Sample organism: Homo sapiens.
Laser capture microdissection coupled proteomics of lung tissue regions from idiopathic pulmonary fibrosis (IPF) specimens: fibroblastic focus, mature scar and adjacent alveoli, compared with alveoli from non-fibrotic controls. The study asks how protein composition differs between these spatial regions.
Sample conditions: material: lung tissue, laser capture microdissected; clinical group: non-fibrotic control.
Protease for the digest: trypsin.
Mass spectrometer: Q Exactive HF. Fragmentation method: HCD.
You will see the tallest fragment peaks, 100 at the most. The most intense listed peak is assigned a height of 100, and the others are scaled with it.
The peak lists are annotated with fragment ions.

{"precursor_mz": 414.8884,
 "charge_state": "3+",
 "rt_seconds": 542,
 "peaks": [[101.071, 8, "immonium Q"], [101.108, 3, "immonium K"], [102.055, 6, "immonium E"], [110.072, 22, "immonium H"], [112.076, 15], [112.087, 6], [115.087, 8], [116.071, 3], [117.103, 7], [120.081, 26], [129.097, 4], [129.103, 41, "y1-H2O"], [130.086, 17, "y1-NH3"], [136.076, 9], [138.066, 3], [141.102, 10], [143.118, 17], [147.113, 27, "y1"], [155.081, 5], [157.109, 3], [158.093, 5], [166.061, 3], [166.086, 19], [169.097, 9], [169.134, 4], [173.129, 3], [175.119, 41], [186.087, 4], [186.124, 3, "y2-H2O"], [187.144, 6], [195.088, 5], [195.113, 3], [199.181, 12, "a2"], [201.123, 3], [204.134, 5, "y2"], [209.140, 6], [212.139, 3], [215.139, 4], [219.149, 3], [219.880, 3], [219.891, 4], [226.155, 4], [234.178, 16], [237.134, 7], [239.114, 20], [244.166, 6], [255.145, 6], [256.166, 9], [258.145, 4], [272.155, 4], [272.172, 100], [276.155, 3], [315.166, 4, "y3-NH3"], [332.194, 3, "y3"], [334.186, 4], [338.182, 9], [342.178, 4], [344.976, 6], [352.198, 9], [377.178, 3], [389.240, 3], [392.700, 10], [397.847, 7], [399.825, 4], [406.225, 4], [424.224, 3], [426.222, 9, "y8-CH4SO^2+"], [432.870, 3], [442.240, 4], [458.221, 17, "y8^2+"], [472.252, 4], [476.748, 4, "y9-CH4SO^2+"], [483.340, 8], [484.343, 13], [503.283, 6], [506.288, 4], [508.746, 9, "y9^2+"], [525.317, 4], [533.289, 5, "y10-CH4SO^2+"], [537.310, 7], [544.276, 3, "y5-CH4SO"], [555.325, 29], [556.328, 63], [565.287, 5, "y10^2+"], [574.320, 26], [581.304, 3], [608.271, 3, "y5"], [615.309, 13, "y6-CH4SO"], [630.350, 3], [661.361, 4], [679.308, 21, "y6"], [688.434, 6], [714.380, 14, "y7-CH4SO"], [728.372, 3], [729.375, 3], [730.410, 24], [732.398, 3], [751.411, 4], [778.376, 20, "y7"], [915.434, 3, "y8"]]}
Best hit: ILTHVAEM(+15.99)QGK, 0.99
Mods: oxidation on M8
Chemical formula: C53H91N15O17S
Explained intensity: 28%
Bond coverage: 9 of 10
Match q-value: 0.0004
Stretches of unproven order: E7-M8